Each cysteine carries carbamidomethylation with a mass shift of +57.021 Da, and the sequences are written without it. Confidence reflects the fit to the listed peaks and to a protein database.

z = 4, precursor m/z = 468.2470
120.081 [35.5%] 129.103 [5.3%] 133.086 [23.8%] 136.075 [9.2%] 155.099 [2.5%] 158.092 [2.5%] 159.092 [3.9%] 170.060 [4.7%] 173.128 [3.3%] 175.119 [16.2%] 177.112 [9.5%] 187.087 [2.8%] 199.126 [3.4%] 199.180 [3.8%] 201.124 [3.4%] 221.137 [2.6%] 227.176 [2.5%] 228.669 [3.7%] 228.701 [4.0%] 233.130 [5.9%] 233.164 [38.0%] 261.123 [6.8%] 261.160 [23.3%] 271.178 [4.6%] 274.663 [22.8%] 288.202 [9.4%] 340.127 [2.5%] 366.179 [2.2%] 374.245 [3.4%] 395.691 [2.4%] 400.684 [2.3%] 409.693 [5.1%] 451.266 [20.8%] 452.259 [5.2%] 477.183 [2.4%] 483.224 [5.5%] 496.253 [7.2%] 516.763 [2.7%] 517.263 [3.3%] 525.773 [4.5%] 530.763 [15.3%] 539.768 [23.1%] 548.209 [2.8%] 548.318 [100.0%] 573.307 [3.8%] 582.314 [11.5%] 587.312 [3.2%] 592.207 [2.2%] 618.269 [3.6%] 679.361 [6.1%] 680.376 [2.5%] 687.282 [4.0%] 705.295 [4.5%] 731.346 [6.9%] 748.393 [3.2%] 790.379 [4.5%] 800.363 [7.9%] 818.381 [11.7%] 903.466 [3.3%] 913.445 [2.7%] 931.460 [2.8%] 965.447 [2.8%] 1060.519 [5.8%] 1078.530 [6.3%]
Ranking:
#1 LFLLDHHDSIMPYLR, 99%
Molecular formula: C87H132N22O22S | Precursor mass error: -1.0 ppm | Matched intensity: 68% | Backbone bonds with an ion: 9 of 14 | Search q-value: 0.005 | Neutral mass: 1868.959 Da | Order not shown by the fragments: L1-F2, L4-D8
Assigned peaks:
120.081 [35.5%](imm(F)) 129.103 [5.3%](unassigned) 133.086 [23.8%](unassigned) 136.075 [9.2%](imm(Y)) 155.099 [2.5%](unassigned) 158.092 [2.5%](y1-NH3+) 159.092 [3.9%](unassigned) 170.060 [4.7%](unassigned) 173.128 [3.3%](internal-SI-CO) 175.119 [16.2%](y1+) 177.112 [9.5%](unassigned) 187.087 [2.8%](unassigned) 199.126 [3.4%](unassigned) 199.180 [3.8%](internal-LL-CO) 201.124 [3.4%](internal-SI) 221.137 [2.6%](unassigned) 227.176 [2.5%](internal-LL) 228.669 [3.7%](unassigned) 228.701 [4.0%](unassigned) 233.130 [5.9%](internal-PY-CO) 233.164 [38.0%](a2+) 261.123 [6.8%](internal-PY) 261.160 [23.3%](b2+) 271.178 [4.6%](y2-NH3+) 274.663 [22.8%](y4++) 288.202 [9.4%](y2+) 340.127 [2.5%](internal-HDS) 366.179 [2.2%](internal-LDH) 374.245 [3.4%](b3+) 395.691 [2.4%](unassigned) 400.684 [2.3%](unassigned) 409.693 [5.1%](unassigned) 451.266 [20.8%](y3+) 452.259 [5.2%](unassigned) 477.183 [2.4%](internal-HHDS) 483.224 [5.5%](unassigned) 496.253 [7.2%](b8++) 516.763 [2.7%](unassigned) 517.263 [3.3%](unassigned) 525.773 [4.5%](unassigned) 530.763 [15.3%](b9-H2O++) 539.768 [23.1%](b9++) 548.209 [2.8%](unassigned) 548.318 [100.0%](y4+) 573.307 [3.8%](unassigned) 582.314 [11.5%](unassigned) 587.312 [3.2%](unassigned) 592.207 [2.2%](unassigned) 618.269 [3.6%](unassigned) 679.361 [6.1%](y5+) 680.376 [2.5%](unassigned) 687.282 [4.0%](unassigned) 705.295 [4.5%](unassigned) 731.346 [6.9%](unassigned) 748.393 [3.2%](unassigned) 790.379 [4.5%](unassigned) 800.363 [7.9%](unassigned) 818.381 [11.7%](unassigned) 903.466 [3.3%](unassigned) 913.445 [2.7%](unassigned) 931.460 [2.8%](unassigned) 965.447 [2.8%](unassigned) 1060.519 [5.8%](b9-H2O+) 1078.530 [6.3%](b9+)

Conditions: Enzyme: trypsin. The instrument was Q Exactive HF, and the fragmentation method was HCD.